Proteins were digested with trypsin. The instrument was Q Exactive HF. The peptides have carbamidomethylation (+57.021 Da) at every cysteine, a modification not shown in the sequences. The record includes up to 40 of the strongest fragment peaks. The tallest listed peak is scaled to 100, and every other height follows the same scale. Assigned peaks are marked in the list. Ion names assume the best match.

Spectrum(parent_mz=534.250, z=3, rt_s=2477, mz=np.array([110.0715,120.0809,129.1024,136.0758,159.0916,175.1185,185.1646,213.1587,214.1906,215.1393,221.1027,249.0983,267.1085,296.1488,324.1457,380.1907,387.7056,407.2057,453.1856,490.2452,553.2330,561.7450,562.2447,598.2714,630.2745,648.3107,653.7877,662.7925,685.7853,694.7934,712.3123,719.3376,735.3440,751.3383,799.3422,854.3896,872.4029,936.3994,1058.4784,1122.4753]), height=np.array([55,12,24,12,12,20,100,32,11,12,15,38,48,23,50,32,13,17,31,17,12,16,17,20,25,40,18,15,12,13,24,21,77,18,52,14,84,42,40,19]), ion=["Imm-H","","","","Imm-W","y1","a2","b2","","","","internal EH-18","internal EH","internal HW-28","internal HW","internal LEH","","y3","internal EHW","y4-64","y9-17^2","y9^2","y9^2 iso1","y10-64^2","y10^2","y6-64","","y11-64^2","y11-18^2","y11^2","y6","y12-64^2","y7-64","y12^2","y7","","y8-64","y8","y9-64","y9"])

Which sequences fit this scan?
1. VLEHWHSGTM(ox)TMR (0.95)